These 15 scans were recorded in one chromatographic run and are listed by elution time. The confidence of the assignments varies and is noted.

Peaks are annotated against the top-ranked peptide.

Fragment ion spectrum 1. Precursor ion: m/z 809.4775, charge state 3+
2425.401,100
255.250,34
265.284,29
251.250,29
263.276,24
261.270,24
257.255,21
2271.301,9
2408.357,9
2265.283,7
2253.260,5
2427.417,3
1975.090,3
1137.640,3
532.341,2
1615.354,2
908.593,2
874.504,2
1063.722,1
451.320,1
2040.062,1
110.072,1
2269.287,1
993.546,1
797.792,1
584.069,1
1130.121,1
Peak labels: 451.320 (y1); 532.341 (b2); 1063.722 (b4)
Call: (tmtpro)-NLK(tmtpro)VPSGQNAETQK(tmtpro)
Estimated probability: 60%
Not ruled out: none of these - 40%
Neutral mass: 2425.411 Da

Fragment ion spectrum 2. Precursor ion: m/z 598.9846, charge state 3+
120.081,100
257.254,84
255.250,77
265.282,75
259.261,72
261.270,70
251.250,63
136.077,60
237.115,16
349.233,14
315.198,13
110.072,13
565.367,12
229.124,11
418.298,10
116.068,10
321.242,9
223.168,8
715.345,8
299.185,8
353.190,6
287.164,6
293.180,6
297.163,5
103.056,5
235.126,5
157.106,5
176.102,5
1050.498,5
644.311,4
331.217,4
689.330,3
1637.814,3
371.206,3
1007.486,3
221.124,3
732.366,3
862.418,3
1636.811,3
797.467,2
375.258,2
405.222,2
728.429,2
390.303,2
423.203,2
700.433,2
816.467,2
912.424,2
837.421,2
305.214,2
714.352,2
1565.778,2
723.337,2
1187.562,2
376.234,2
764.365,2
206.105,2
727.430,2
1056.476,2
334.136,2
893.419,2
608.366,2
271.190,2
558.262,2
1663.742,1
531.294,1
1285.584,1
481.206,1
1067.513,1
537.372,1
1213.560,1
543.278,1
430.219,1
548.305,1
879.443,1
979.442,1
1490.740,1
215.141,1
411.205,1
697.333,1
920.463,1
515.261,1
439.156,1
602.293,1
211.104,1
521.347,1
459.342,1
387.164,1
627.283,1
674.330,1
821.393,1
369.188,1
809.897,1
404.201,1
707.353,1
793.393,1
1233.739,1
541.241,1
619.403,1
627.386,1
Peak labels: 331.217 (y2); 732.366 (y6); 879.443 (y7); 1067.513 (y9); 689.330 (y11(2+)); 418.298 (b1); 565.367 (b2); 728.429 (b3); 644.311 (y5-17); 715.345 (y6-17); 862.418 (y7-17); 1050.498 (y9-17); 1213.560 (y10-17); 390.303 (a1); 537.372 (a2); 700.433 (a3); 120.081 (imm(F)); 136.077 (imm(Y)); 305.214 (intact tag)
Call: (tmtpro)-LFYSTFATNDRR
Estimated probability: 99%
Calculated monoisotopic mass: 1793.9385 Da | Matched intensity: 25% | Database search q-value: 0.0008 | Neutral mass: 1793.932 Da

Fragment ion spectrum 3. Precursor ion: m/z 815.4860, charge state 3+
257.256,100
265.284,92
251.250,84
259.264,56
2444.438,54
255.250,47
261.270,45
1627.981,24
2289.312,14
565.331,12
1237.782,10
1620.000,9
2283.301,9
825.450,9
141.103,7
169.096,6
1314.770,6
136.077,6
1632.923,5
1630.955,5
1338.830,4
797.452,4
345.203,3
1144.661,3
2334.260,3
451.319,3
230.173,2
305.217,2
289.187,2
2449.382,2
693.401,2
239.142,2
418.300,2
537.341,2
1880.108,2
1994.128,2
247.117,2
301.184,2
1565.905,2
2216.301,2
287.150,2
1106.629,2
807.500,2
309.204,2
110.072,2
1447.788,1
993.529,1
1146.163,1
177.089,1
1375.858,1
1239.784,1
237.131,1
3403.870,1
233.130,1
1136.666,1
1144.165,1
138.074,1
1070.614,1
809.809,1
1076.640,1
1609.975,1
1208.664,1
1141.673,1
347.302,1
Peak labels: 451.319 (y1); 1237.782 (y5); 1338.830 (y6); 1620.000 (y9); 1880.108 (y11); 565.331 (b2); 825.450 (b4); 993.529 (b6); 1106.629 (b7); 1994.128 (b12); 537.341 (a2); 797.452 (a4); 809.809 (parent-17(3+)); 2444.438 (parent); 136.077 (imm(Y)); 305.217 (intact tag)
Call: (tmtpro)-PYPYPALTPEQK(tmtpro)K(tmtpro)
Estimated probability: 90%
Calculated monoisotopic mass: 2443.4297 Da | Matched intensity: 18% | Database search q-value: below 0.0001 | Neutral mass: 2443.436 Da

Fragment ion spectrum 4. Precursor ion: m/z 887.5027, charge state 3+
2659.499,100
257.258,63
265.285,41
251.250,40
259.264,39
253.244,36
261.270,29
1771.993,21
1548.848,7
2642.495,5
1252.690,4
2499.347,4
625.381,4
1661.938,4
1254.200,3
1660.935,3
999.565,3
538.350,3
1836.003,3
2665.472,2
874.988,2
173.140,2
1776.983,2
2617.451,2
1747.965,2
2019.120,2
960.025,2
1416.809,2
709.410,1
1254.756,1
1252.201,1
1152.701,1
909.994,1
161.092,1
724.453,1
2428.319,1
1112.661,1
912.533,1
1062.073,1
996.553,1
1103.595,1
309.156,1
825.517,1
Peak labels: 538.350 (y2); 625.381 (y3); 724.453 (y4); 912.533 (y6); 999.565 (y7); 1112.661 (y8); 1254.756 (b6); 709.410 (b7(2+)); 1548.848 (b8); 1661.938 (b9); 874.988 (b10(2+)); 1836.003 (b11); 1062.073 (b14(2+)); 909.994 (b11-17(2+)); 960.025 (b12-18(2+)); 2019.120 (b13-17)
Call: (tmtpro)-STLK(tmtpro)DTYMLSSTVSSK(tmtpro)
Estimated probability: 90%
Calculated monoisotopic mass: 2659.4924 Da | Matched intensity: 8% | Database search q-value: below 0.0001 | Neutral mass: 2659.486 Da

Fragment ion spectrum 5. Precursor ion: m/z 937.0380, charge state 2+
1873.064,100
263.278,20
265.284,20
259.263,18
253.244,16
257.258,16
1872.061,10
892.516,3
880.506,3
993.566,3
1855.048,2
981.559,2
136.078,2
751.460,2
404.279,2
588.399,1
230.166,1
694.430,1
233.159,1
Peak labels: 694.430 (y3); 892.516 (y5); 993.566 (y6); 404.279 (b1); 588.399 (b3); 751.460 (b4); 880.506 (b5); 981.559 (b6); 1873.064 (parent); 136.078 (imm(Y))
Call: (tmtpro)-VALYETPTGWK(tmtpro)
Estimated probability: 90%
Calculated monoisotopic mass: 1872.0642 Da | Matched intensity: 53% | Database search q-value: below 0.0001 | Neutral mass: 1872.061 Da

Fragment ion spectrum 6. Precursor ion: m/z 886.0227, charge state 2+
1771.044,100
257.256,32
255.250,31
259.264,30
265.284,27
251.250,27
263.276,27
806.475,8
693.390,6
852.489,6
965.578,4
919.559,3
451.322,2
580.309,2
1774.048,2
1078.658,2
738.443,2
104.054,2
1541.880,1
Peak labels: 451.322 (y1); 738.443 (y4); 852.489 (y6); 965.578 (y7); 1078.658 (y8); 580.309 (b3); 693.390 (b4); 806.475 (b5); 919.559 (b6); 1771.044 (parent); 104.054 (imm(M))
Call: (tmtpro)-SGMIILGGGMVK(tmtpro)
Estimated probability: 90%
Calculated monoisotopic mass: 1770.0393 Da | Matched intensity: 43% | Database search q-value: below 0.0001 | Neutral mass: 1770.031 Da

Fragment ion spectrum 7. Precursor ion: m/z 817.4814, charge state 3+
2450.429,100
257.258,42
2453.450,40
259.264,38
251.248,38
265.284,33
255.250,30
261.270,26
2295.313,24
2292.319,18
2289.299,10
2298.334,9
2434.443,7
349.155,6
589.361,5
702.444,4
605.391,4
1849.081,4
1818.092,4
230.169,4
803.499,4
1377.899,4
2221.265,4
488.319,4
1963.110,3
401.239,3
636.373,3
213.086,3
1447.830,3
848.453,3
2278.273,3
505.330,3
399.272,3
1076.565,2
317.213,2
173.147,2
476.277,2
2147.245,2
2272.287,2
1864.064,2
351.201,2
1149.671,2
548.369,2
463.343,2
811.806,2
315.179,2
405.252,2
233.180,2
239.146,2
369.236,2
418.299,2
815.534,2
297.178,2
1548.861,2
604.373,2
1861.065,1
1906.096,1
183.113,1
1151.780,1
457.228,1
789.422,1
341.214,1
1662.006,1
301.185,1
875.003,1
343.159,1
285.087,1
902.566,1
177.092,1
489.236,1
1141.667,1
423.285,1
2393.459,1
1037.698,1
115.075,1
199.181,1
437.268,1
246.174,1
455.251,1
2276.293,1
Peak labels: 488.319 (y4); 789.422 (y6); 1447.830 (y9); 1548.861 (y10); 875.003 (y12(2+)); 476.277 (b2); 589.361 (b3); 702.444 (b4); 815.534 (b5); 902.566 (b6); 1662.006 (b10); 1963.110 (b12); 2276.293 (b15); 811.806 (parent-17(3+)); 2450.429 (parent)
Call: (tmtpro)-GNIIISTPEK(tmtpro)WDILSR
Estimated probability: 90%
Calculated monoisotopic mass: 2449.4190 Da | Matched intensity: 24% | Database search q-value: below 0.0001 | Neutral mass: 2449.422 Da

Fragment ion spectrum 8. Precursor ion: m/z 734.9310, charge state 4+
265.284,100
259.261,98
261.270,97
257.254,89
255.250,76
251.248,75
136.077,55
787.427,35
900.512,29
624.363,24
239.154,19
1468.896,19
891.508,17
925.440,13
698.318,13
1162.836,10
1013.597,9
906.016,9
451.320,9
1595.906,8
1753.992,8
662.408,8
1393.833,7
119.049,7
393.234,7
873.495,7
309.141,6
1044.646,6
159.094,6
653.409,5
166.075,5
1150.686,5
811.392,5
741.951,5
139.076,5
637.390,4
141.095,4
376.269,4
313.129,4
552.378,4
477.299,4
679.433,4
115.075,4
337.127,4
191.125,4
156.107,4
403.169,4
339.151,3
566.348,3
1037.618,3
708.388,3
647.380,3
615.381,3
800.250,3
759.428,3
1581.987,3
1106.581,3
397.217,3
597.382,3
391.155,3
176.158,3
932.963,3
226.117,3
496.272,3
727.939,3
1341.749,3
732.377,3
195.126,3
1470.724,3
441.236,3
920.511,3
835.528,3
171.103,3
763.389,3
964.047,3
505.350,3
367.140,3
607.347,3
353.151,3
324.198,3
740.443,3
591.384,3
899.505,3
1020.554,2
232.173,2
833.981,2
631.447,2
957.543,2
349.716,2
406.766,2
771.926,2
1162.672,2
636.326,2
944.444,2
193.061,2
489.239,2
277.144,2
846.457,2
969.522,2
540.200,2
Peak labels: 451.320 (y1); 566.348 (y2); 679.433 (y3); 891.508 (y5); 662.408 (y6(2+)); 1595.906 (y9); 833.981 (y10(2+)); 1753.992 (y11); 906.016 (y12(2+)); 477.299 (b2); 624.363 (b3); 787.427 (b4); 900.512 (b5); 1013.597 (b6); 1341.749 (b10); 873.495 (y5-18); 653.409 (y6-18(2+)); 136.077 (imm(Y))
Call: (tmtpro)-ATFYLLIGSANSAK(tmtpro)PDLDK(tmtpro)
Estimated probability: 99%
Calculated monoisotopic mass: 2935.6840 Da | Matched intensity: 22% | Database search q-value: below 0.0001 | Neutral mass: 2935.695 Da

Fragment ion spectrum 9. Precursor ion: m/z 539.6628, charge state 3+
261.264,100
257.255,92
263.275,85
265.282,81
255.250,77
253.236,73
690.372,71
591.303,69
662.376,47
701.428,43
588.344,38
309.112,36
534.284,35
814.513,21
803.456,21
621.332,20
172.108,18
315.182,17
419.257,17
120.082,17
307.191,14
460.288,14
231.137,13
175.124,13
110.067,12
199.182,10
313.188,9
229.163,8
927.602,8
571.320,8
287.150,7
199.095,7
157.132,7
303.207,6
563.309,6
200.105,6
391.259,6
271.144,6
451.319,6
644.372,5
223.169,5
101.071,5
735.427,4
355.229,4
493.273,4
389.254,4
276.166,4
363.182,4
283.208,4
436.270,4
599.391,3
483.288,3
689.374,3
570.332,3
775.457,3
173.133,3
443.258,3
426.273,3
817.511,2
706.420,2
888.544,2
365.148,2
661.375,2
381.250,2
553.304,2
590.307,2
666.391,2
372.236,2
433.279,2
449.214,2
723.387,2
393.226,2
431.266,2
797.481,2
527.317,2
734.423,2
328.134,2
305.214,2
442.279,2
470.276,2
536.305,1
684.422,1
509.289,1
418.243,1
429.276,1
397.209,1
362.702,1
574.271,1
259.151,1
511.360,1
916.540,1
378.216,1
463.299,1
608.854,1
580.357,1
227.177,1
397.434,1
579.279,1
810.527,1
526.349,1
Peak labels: 276.166 (y2); 389.254 (y3); 460.288 (y4); 588.344 (y5); 701.428 (y6); 814.513 (y7); 927.602 (y8); 419.257 (b1); 534.284 (b2); 591.303 (b3); 690.372 (b4); 803.456 (b5); 916.540 (b6); 442.279 (y4-18); 443.258 (y4-17); 570.332 (y5-18); 571.320 (y5-17); 797.481 (y7-17); 391.259 (a1); 563.309 (a3); 662.376 (a4); 775.457 (a5); 888.544 (a6); 313.188 (internal LQA); 426.273 (internal LLQA); 101.071 (imm(Q)); 305.214 (intact tag)
Call: (tmtpro)-NDGVLLLQALTR
Estimated probability: 99%
Calculated monoisotopic mass: 1615.9582 Da | Matched intensity: 35% | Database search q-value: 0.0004 | Neutral mass: 1615.967 Da

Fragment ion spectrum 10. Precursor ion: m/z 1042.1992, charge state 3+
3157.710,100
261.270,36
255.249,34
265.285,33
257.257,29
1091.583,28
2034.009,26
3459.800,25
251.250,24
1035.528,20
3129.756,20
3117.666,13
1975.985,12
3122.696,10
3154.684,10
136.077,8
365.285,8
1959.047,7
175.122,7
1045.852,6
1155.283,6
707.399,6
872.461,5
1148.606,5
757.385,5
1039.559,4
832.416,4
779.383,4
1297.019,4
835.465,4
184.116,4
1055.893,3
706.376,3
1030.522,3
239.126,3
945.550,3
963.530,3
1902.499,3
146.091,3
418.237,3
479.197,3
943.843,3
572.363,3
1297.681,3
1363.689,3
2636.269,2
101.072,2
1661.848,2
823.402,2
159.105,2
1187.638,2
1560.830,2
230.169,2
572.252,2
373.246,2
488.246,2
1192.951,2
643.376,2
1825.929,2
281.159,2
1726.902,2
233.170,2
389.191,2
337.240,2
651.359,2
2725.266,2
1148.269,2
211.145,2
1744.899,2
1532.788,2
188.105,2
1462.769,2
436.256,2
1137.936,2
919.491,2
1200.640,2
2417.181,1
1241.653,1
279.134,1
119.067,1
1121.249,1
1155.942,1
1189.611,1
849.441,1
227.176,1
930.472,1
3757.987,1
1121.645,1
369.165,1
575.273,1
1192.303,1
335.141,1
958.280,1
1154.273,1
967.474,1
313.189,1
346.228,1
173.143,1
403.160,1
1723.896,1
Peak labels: 175.122 (y1); 643.376 (y6); 872.461 (y8); 1035.528 (y9); 1148.606 (y10); 1363.689 (y12); 1462.769 (y13); 832.416 (y15(2+)); 2034.009 (y18); 436.256 (b1); 707.399 (b4); 835.465 (b5); 963.530 (b6); 1091.583 (b7); 1532.788 (y14-17); 823.402 (y15-18(2+)); 1744.899 (b13-17); 572.252 (internal PLC(cam)NS); 101.072 (imm(Q)); 136.077 (imm(Y))
Call: (tmtpro)-MTGLQQQPLC(cam)NSVNTIYDNAVQGLR
Estimated probability: 99%
Calculated monoisotopic mass: 3123.5766 Da | Matched intensity: 21% | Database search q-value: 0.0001 | Neutral mass: 3123.576 Da

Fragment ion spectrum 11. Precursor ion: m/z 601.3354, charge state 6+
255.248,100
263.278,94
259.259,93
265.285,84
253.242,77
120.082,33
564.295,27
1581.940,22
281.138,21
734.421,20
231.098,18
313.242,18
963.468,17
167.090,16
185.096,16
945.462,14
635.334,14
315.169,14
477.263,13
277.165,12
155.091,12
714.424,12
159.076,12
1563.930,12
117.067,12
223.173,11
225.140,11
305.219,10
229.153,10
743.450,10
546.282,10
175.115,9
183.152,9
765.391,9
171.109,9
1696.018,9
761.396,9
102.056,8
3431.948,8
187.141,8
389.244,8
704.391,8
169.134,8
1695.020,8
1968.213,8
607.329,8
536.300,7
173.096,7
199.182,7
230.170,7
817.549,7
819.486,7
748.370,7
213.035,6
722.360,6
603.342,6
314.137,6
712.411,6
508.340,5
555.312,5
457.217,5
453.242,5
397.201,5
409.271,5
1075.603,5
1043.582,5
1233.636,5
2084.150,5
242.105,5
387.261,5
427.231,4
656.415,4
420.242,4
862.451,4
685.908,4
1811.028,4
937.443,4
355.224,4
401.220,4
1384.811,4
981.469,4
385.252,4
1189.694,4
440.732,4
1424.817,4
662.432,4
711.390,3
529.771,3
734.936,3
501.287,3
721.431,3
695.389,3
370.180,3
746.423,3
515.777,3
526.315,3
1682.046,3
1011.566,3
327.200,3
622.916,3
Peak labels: 385.252 (y3); 817.549 (y4); 1581.940 (y11); 1695.020 (y12); 420.242 (b1); 477.263 (b2); 564.295 (b3); 635.334 (b4); 722.360 (b5); 981.469 (b8); 685.908 (y9-17(2+)); 734.421 (y10-17(2+)); 1563.930 (y11-18); 546.282 (b3-18); 963.468 (b8-18); 536.300 (a3); 102.056 (imm(E)); 1696.018 (y12 isotope)
Call: (tmtpro)-DGSASGTTLLEALDC(cam)ILPPTRPTDK(tmtpro)PLR
Estimated probability: 90%
Calculated monoisotopic mass: 3601.9635 Da | Matched intensity: 16% | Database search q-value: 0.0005 | Neutral mass: 3601.969 Da

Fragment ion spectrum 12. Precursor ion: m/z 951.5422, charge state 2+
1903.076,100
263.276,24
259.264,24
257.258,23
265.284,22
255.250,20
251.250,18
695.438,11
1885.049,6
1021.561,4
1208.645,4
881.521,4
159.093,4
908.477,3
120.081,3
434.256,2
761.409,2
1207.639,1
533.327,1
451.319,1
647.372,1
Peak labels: 451.319 (y1); 695.438 (y3); 881.521 (y4); 434.256 (b1); 533.327 (b2); 647.372 (b3); 761.409 (b4); 908.477 (b5); 1021.561 (b6); 1207.639 (b7); 120.081 (imm(F)); 159.093 (imm(W))
Call: (tmtpro)-EVNNFLWPFK(tmtpro)
Estimated probability: 90%
Calculated monoisotopic mass: 1901.0697 Da | Matched intensity: 13% | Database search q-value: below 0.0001 | Neutral mass: 1901.070 Da

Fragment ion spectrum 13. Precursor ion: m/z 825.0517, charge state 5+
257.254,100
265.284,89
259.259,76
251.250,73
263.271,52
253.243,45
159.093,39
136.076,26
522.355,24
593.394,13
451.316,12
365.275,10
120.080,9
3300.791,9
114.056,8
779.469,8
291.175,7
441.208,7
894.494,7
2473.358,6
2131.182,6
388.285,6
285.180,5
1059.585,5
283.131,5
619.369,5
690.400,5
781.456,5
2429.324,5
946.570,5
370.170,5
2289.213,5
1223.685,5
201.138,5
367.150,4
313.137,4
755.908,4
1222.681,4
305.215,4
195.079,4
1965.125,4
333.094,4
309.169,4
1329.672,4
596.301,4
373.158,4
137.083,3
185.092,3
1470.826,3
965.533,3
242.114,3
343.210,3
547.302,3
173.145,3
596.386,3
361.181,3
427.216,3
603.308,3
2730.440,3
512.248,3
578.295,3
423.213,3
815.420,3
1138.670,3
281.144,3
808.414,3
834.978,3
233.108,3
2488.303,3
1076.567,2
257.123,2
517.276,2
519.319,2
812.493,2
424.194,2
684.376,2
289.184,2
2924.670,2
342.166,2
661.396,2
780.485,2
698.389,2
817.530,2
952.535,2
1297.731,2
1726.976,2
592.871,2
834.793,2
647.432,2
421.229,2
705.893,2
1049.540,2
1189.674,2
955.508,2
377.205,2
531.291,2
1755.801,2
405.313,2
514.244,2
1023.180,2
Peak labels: 451.316 (y1); 522.355 (y2); 593.394 (y3); 779.469 (y4); 894.494 (y5); 965.533 (y6); 547.302 (y7(2+)); 114.056 (b1); 242.114 (b2); 370.170 (b3); 441.208 (b4); 512.248 (b5); 1059.585 (b7); 1076.567 (b23(3+)); 1470.826 (y11-18); 603.308 (b8-17(2+)); 2730.440 (b18-17); 596.301 (internal PLAQAD); 619.369 (internal ADK(tmtpro)); 120.080 (imm(F)); 136.076 (imm(Y)); 159.093 (imm(W)); 305.215 (intact tag)
Call: (ac)-AQQAADK(tmtpro)YLYVDK(tmtpro)NFINNPLAQADWAAK(tmtpro)
Estimated probability: 90%
Calculated monoisotopic mass: 4120.2204 Da | Matched intensity: 23% | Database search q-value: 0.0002 | Neutral mass: 4120.222 Da

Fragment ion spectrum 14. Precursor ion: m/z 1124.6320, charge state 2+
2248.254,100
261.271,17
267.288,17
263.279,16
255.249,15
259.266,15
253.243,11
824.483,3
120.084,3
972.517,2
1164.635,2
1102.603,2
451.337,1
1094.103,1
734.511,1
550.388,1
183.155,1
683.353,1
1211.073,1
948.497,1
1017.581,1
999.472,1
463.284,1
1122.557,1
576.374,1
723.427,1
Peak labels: 550.388 (y2); 734.511 (y4); 463.284 (b2); 576.374 (b3); 824.483 (b5); 2248.254 (parent)
Call: (tmtpro)-TGLFTPDMAFEAIVK(tmtpro)
Estimated probability: 90%
Calculated monoisotopic mass: 2247.2470 Da | Matched intensity: 49% | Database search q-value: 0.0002 | Neutral mass: 2247.249 Da

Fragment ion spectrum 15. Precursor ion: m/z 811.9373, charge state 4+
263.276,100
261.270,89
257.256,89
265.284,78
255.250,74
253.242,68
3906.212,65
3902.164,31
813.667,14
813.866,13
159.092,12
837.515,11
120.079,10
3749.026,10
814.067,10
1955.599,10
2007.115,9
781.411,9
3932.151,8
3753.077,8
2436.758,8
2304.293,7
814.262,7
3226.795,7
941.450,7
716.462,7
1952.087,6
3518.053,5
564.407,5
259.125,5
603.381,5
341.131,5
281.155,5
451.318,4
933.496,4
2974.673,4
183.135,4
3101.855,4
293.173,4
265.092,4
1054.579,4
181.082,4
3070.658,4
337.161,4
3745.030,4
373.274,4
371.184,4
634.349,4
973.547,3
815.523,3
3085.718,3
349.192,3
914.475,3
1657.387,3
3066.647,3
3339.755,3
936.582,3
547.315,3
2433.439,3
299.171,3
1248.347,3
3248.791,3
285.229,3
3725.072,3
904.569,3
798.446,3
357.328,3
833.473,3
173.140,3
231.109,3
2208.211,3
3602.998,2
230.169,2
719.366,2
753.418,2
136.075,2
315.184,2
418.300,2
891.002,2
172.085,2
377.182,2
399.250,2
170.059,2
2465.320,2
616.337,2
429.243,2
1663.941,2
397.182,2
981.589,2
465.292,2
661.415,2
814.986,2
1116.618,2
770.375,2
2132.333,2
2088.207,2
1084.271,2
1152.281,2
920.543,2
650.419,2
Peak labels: 719.366 (y6); 933.496 (y8); 2007.115 (y14); 2304.293 (y17); 547.315 (b2); 634.349 (b3); 781.411 (b4); 941.450 (b5); 3070.658 (b21); 2088.207 (y15-18); 616.337 (b3-18); 1054.579 (b13-18(2+)); 753.418 (a4); 120.079 (imm(F)); 159.092 (imm(W))
Call: (tmtpro)-NQSFC(cam)PTVNLDK(tmtpro)LWTLVSEQTR
Estimated probability: 90%
Calculated monoisotopic mass: 3243.7207 Da | Matched intensity: 8% | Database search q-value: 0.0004 | Neutral mass: 3243.720 Da

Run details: The sample derives from Cricetulus griseus. Conditions of this sample: run type: fraction series; strain: CHO-K1 GS; material: cells; extract: tryptic peptides, high pH reversed-phase fraction; fraction: fraction 4. The digestion used trypsin. Data were collected on timsTOF Pro.